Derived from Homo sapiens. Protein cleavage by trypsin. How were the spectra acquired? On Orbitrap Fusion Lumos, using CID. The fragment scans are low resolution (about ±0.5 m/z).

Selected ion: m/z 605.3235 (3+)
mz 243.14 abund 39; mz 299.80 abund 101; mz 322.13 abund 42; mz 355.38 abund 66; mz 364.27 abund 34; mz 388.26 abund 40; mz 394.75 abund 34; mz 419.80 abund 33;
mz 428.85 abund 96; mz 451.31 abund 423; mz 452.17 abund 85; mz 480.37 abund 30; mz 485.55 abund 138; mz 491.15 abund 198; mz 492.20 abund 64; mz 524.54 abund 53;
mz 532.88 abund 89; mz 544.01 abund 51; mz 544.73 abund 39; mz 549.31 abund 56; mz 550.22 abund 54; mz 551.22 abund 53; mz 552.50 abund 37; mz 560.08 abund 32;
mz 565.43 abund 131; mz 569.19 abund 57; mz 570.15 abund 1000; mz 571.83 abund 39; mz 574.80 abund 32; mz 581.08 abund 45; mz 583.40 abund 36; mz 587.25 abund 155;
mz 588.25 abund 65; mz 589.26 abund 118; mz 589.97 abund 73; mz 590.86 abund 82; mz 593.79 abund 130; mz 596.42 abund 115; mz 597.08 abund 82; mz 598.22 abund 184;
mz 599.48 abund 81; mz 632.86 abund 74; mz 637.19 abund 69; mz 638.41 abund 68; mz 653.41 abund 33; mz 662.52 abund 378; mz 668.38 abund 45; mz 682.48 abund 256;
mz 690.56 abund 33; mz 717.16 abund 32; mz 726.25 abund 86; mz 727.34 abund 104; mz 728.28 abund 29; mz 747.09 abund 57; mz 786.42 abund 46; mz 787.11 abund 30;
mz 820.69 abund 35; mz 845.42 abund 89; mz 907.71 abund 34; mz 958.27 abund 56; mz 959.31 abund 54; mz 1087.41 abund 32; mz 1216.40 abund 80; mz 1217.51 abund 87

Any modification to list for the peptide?
Yes. On the peptide: a TMTpro tag on K12.

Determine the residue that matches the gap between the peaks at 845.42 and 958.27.
Peak-to-peak difference 112.85; matches leucine or isoleucine (L/I), residue mass 113.08.

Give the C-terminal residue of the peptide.
Lysine, K.

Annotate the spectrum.
451.31 y1 +K[TMTpro]
598.22 y2 +F
299.80 y2 2+
727.34 y3 +E
364.27 y3 2+
428.85 y4 2+ +E
485.55 y5 2+ +I
549.31 y6 2+ +Q
662.52 y8 2+ +PE
786.42 y10 2+ +FT
243.14 b2 +IE
491.15 b4 +FT
717.16 b6 +PE
845.42 b7 +Q
958.27 b8 +I
1087.41 b9 +E
1216.40 b10 +E
682.48 b11 2+ +F
570.15 b5-H2O
599.48 precursor-H2O 3+
452.17 y1 M+1
492.20 b4 M+1
728.28 y3 M+1

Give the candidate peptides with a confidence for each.
IEFTPEQIEEFK[TMTpro] (almost certain)

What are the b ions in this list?
b2, b4, b6, b7, b8, b9, b10 and b11.